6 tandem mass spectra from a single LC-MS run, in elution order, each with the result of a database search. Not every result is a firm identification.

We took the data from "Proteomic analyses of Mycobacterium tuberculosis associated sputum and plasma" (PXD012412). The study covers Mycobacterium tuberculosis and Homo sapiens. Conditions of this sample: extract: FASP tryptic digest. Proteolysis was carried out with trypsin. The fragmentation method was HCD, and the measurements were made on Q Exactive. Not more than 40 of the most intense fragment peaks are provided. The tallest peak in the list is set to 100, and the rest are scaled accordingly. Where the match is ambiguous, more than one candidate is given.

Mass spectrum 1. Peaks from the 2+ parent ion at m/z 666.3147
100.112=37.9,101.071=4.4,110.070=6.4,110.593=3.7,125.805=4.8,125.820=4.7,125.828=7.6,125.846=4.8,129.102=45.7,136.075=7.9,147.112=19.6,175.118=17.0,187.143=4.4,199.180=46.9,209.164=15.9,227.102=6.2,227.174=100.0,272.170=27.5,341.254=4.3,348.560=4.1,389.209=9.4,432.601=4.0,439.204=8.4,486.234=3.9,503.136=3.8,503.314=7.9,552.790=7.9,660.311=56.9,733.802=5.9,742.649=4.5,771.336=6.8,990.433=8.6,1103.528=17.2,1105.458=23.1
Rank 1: ILDSNEPC[+71.0371]GGQK 40%
Assigned peaks: 227.17 = b2; 660.31 = y6; 199.18 = a2; 129.10 = y1-H2O; 1105.46 = y10; 147.11 = y1; 209.16 = b2-H2O; 389.21 = y4; 990.43 = y9; 771.34 = y7-H2O; 227.10 = internal EP; 101.07 = imm. Q

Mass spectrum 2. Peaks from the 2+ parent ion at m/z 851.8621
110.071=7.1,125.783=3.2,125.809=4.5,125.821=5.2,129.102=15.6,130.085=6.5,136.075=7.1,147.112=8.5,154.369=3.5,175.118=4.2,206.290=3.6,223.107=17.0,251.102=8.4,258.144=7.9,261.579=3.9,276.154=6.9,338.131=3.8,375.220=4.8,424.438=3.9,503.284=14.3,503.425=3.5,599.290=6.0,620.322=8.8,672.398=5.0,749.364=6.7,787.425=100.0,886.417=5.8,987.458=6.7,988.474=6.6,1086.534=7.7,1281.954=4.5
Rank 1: SYSCQVM[+15.9949]HEGSTVEK at M+2 95%
Formula: C69H109N19O27S2
Assigned peaks: 223.11 = a2; 129.10 = y1-H2O; 620.32 = y6; 147.11 = y1; 251.10 = b2; 258.14 = y2-H2O; 110.07 = imm. H; 136.08 = imm. Y; 276.15 = y2; 749.36 = y7; 130.09 = y1-NH3; 886.42 = y8; 375.22 = y3; 338.13 = b3

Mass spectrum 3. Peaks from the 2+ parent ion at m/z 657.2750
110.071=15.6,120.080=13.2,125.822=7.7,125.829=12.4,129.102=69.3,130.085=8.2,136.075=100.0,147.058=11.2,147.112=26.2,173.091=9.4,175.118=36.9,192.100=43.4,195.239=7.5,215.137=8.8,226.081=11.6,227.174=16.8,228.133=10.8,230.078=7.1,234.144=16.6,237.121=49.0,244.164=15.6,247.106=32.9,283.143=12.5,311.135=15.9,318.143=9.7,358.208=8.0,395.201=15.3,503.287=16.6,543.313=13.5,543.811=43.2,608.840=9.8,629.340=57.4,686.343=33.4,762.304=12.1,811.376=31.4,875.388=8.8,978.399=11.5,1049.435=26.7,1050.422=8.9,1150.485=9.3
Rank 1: YTACLC[+71.0371]DDNPK 70%
Assigned peaks: 136.08 = imm. Y; 129.10 = y1-H2O; 237.12 = a2; 247.11 = b2-H2O; 1049.44 = y9; 147.11 = y1; 244.16 = y2; 762.30 = y6; 978.40 = y8; 318.14 = b3-H2O; 1150.49 = y10; 875.39 = y7; 130.09 = y1-NH3; 358.21 = y3

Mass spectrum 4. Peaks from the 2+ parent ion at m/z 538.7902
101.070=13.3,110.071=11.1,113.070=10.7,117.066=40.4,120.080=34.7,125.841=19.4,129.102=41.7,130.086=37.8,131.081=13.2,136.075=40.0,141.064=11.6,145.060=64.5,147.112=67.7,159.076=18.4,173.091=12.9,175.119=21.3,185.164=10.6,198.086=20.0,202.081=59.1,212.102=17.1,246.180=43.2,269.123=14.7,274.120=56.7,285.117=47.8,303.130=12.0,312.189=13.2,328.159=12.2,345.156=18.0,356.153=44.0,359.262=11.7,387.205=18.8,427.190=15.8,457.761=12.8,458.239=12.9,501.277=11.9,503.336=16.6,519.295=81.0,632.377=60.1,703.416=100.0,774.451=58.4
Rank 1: SGGTAALGCLVK 99%
Formula: C45H81N13O15S
Mass error: -3.5 ppm
Assigned peaks: 703.42 = y7; 519.30 = y5; 147.11 = y1; 145.06 = b2; 632.38 = y6; 202.08 = b3; 774.45 = y8; 274.12 = internal LGC; 285.12 = b4-H2O; 356.15 = b5-H2O; 246.18 = y2; 129.10 = y1-H2O; 117.07 = a2; 130.09 = y1-NH3; 387.21 = internal LGCL; 159.08 = internal GT; 345.16 = internal ALGC; 427.19 = b6-H2O; 131.08 = internal GT-CO; 173.09 = internal TA; 457.76 = y10-H2O++; 303.13 = b4; 359.26 = y3; 141.06 = internal GT-H2O

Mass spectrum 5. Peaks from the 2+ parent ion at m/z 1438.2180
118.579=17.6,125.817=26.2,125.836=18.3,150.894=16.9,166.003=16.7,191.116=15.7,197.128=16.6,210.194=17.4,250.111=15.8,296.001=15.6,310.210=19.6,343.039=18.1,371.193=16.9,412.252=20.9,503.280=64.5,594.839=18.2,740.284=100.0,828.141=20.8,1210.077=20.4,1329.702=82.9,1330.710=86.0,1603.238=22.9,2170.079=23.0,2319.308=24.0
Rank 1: SVTEEVTIIIEDVDPQMANLKMELR at M+2 50%
Assigned peaks: 1330.71 = y11; 1329.70 = b12

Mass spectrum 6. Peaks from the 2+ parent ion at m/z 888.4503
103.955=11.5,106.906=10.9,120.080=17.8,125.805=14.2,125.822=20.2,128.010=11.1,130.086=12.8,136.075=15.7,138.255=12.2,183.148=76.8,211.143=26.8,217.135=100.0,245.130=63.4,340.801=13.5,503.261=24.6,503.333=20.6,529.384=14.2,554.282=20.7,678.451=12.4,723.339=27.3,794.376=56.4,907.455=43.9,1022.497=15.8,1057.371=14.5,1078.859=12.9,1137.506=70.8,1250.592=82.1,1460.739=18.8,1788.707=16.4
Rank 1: IMFQLFSDICPKTCK at M+2 30%
Assigned peaks: 217.14 = a2; 245.13 = b2; 907.46 = y8; 120.08 = imm. F; 130.09 = y1-NH3